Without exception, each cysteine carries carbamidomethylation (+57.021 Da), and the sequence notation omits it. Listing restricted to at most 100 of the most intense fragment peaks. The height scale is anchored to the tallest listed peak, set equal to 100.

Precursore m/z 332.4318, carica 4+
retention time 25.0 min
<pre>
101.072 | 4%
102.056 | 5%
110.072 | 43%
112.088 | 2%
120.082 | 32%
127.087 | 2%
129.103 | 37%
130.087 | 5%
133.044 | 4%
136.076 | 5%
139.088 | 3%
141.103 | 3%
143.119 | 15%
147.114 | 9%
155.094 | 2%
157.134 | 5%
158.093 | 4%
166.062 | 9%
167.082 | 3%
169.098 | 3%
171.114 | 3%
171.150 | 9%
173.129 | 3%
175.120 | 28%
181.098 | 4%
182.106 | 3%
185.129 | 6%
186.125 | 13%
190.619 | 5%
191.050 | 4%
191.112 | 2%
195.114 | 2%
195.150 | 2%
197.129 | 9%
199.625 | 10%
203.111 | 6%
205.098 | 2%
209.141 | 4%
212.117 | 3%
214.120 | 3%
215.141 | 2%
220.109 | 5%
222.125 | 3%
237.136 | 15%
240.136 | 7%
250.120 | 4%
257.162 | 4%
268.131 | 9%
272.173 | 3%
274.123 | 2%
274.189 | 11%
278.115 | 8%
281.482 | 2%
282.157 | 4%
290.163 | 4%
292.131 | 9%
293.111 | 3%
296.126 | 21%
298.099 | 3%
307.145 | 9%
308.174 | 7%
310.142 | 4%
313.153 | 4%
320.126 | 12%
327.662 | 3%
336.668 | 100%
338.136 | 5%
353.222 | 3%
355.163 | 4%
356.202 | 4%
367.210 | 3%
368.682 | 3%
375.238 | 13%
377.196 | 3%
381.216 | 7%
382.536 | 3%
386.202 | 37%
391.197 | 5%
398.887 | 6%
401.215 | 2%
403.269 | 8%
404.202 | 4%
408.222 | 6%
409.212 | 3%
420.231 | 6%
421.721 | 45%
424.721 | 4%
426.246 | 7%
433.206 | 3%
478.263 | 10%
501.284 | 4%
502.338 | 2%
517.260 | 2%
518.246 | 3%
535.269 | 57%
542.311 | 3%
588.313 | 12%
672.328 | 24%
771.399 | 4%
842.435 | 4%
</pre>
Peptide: NEKIAVHCTVR - 99%
Modifications: only the fixed ones
Chemical formula: C55H95N19O17S
Precursor error: +8.0 ppm
Intensity explained: 54%
Backbone bonds with an ion: 9 of 10
Measured neutral mass: 1325.698 Da
Order not fixed by the main ion series: N1-E2
Interpreted peaks:
imm E	102.056
imm H	110.072
imm R-NH3	112.088
imm C(cam)	133.044
int. AV-CO	143.119
int. IA-CO	157.134
y(1)-NH3	158.093
int. AV	171.114
y(1)	175.120
int. IA	185.129
int. VH-CO	209.141
int. VH	237.136
y(2)-NH3	257.162
y(2)	274.189
y(7)³⁺	281.482
int. HC	298.099
int. AVH	308.174
y(5)-H2O²⁺	327.662
y(5)²⁺	336.668
b(3)-NH3	355.163
y(3)	375.238
y(6)-H2O²⁺	377.196
y(6)²⁺	386.202
y(7)²⁺	421.721
y(8)²⁺	478.263
y(4)-H2O	517.260
y(4)-NH3	518.246
y(4)	535.269
y(9)²⁺	542.311
y(5)	672.328
y(6)	771.399
y(7)	842.435

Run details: The sample analysed here came from Homo sapiens. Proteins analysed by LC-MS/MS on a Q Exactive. Sample conditions: method: Q Exactive, LC-MS/MS. enzyme=trypsin. Fragmentation technique: HCD.